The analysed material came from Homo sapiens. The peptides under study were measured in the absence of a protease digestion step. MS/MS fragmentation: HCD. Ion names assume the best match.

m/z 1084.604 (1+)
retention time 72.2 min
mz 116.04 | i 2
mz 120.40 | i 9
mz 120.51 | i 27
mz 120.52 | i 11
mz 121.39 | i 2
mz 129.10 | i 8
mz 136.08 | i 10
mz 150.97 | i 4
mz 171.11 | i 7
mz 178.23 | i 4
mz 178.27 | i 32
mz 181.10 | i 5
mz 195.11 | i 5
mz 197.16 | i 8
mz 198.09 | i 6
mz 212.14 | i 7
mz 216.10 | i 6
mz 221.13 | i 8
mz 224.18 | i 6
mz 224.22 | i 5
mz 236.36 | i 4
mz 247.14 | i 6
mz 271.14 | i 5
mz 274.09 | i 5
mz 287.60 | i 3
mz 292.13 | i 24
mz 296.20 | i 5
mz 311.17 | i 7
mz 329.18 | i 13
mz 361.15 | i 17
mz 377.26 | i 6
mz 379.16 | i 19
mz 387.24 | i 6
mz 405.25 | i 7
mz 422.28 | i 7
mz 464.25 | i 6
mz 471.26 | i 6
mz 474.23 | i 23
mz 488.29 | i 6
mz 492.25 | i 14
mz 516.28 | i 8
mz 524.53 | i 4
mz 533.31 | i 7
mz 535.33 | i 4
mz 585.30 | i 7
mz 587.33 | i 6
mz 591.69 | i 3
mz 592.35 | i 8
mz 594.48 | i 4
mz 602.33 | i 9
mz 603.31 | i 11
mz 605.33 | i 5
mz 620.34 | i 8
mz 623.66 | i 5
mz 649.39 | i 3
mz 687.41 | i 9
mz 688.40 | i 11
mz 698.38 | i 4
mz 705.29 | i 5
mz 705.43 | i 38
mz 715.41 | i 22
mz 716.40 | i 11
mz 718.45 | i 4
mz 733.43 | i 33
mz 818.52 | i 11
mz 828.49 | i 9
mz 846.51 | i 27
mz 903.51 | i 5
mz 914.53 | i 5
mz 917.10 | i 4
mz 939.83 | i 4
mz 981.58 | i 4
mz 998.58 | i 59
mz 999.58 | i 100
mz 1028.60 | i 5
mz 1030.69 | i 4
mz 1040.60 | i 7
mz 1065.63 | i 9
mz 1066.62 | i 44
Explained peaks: {"b3": 405.25, "b4": 533.31, "b5": 620.34, "b6": 733.43, "b7": 846.51, "b4-NH3": 516.28, "b5-H2O": 602.33, "b5-NH3": 603.31, "b6-H2O": 715.41, "b6-NH3": 716.40, "b7-H2O": 828.49, "a3": 377.26, "a5": 592.35, "a6": 705.43, "a7": 818.52, "imm(Y)": 136.08}
What it could be:
1. KLYQSIIGY | 99%
PTMs: none
Molecular formula: C52H81N11O14
Theoretical neutral mass: 1083.5964 Da
Explained intensity: 25%
Bonds covered: 5 of 8
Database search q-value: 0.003
Protein: Protein diaphanous homolog 3 (DIAPH3, Q9NSV4)
Taxon: Homo sapiens
Precursor neutral mass: 1083.597 Da
Residues whose order the peaks leave open: K1-Y3, G8-Y9